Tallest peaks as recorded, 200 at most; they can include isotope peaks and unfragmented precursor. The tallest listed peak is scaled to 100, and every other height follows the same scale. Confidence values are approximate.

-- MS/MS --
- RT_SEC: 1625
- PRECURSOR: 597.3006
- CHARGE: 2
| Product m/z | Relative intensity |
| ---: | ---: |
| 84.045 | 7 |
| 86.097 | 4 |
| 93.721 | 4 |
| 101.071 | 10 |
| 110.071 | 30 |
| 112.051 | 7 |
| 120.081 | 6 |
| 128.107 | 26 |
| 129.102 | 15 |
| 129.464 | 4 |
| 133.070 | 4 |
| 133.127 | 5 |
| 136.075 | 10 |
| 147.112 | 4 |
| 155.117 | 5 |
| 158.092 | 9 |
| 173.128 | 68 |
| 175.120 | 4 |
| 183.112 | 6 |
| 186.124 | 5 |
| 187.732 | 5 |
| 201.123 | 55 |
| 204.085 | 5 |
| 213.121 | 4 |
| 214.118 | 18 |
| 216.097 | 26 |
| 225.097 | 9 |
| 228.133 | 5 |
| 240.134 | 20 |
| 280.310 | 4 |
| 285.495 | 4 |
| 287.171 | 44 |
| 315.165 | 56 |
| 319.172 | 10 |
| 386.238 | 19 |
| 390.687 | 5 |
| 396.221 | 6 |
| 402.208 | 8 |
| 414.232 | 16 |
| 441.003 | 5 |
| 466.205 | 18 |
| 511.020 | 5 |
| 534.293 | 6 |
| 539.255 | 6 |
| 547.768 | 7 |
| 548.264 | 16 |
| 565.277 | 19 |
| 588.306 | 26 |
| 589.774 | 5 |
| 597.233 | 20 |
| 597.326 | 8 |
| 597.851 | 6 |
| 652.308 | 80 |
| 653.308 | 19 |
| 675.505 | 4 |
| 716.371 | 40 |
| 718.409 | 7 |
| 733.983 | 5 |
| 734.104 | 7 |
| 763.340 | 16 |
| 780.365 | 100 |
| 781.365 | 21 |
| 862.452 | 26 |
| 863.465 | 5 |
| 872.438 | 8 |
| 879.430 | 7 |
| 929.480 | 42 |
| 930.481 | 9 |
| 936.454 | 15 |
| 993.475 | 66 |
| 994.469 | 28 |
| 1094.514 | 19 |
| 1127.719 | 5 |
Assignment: VTGGVQSVM(ox)GSR (firm)
Mods: oxidation on M9; Theoretical neutral mass: 1192.5870 Da; Precursor error: -0.3 ppm; Backbone bonds with an ion: 10 of 11; Species: Homo sapiens; Measured neutral mass: 1192.587 Da
Fragment ions: 84.045 -> imm. Q-NH3, 101.071 -> imm. Q, 158.092 -> y1-NH3, 173.128 -> a2, 175.120 -> y1, 183.112 -> b2-H2O, 201.123 -> b2, 214.118 -> int. GGV, 216.097 -> int. QS, 228.133 -> int. VQ, 240.134 -> b3-H2O, 287.171 -> a4, 315.165 -> b4, 319.172 -> y3, 386.238 -> a5, 390.687 -> y7++, 396.221 -> b5-H2O, 402.208 -> y4-CH4SO, 414.232 -> b5, 466.205 -> y4, 539.255 -> y11-NH3++, 547.768 -> y11++, 565.277 -> y5, 588.306 -> y6-CH4SO, 652.308 -> y6, 653.308 -> y6 13C, 716.371 -> y7-CH4SO, 763.340 -> y7-NH3, 780.365 -> y7, 781.365 -> y7 13C, 879.430 -> y8, 929.480 -> y10-CH4SO, 930.481 -> y10-CH4SO 13C, 936.454 -> y9, 993.475 -> y10, 1094.514 -> y11

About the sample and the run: Sample organism: Homo sapiens. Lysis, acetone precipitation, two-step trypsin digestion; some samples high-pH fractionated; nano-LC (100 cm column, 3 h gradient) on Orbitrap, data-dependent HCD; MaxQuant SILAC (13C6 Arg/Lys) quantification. Sample conditions: strain: HCA2-hTert; material: primary fibroblasts; genotype: ATG5 knockout; treatment: heavy SILAC labeling (13C6 Arg, 13C6 Lys); time: 4 days of labeling; medium: SILAC MEM with 15% dialyzed FBS; setting: confluent quiescent culture; fraction: 6. Fragmentation | HCD.